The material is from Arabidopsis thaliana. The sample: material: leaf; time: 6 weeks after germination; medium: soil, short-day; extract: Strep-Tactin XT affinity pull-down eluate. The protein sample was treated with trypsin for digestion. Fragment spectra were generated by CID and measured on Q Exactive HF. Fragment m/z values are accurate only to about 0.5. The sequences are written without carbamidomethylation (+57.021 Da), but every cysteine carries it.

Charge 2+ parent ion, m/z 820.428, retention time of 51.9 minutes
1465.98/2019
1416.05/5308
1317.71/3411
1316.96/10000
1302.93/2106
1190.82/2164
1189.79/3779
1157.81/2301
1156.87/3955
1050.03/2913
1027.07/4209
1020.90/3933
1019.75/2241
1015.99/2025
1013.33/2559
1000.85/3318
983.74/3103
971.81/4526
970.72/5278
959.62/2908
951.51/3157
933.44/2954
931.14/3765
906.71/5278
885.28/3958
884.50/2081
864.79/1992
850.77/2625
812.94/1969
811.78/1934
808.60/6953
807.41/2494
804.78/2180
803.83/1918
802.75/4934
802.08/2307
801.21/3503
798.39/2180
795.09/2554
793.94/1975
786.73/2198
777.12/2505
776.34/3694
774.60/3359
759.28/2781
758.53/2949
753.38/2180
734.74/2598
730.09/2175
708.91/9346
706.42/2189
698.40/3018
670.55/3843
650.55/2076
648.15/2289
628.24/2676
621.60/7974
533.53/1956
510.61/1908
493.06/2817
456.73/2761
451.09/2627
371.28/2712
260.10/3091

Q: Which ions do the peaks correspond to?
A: y5 at 621.60 | y6 at 734.74 | y8 at 970.72 | y9 at 1156.87 | y10 at 1316.96 | y11 at 1416.05 | b5 at 670.55 | b6 at 807.41 | b7 at 906.71 | b8 at 1019.75 | b8++ at 510.61 | b10 at 1189.79 | b11 at 1302.93 | b12 at 1465.98 | precursor-H2O++ at 811.78 | y9 iso1 at 1157.81 | b10 iso1 at 1190.82

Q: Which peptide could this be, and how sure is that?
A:
1) SHVCWHVLGLLYR (confident)

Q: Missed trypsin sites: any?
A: No.

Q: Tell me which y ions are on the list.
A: y5, y6, y8, y9, y10 and y11.

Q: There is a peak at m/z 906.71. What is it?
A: m/z: 906.71 | Ion: b7 | Description: the first 7 residues (SHVCWHV), charge 1+

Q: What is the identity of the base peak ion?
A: mz=1316.96; ion=y10; description=the last 10 residues (CWHVLGLLYR), charge 1+